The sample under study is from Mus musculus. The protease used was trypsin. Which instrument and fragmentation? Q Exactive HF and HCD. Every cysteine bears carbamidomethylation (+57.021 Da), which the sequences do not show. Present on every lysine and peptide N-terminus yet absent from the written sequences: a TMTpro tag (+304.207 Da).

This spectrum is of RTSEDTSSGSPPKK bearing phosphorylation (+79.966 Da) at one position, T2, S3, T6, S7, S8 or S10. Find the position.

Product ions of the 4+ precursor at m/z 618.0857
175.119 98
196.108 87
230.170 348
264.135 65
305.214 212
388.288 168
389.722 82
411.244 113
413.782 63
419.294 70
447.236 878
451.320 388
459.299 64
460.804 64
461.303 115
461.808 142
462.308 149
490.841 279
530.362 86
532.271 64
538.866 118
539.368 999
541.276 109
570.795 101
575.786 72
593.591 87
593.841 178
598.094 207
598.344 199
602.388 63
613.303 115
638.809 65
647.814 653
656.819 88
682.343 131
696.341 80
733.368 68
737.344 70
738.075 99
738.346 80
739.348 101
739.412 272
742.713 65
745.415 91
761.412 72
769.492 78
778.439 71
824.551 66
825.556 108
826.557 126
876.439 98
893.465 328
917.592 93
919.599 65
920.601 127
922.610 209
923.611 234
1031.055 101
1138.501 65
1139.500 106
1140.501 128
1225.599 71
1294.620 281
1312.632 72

Supporting ion data: b9^2 at 613.303 and b9 at 1225.599. Fit: S10, not S8. The evidence from b7^2 at 541.276, b9^2 at 613.303 and b9 at 1225.599 fits S10 and not S7. On the basis of b7^2 at 541.276, b9^2 at 613.303 and b9 at 1225.599, the site that fits is S10, not T6. Modification site S10, peptide RTSEDTSSGS(+79.97)PPKK.

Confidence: 0.95
Fragment ions: 539.368 (y4^2); 447.236 (b5^2); 647.814 (b10-H3PO4^2); 451.320 (y1); 893.465 (b5); 1294.620 (b10-H3PO4); 490.841 (y3^2); 305.214 (whole tag); 593.841 (prec-H3PO4^4+i); 613.303 (b9^2); 541.276 (b7^2); 876.439 (b5-NH3); 593.591 (prec-H3PO4^4); 530.362 (PK internal); 389.722 (b4^2); 696.341 (b11-H3PO4^2); 575.786 (b8-H2O^2); 761.412 (b4-NH3); 778.439 (b4); 1225.599 (b9); 532.271 (b7-H2O^2); 602.388 (y6-H3PO4^2)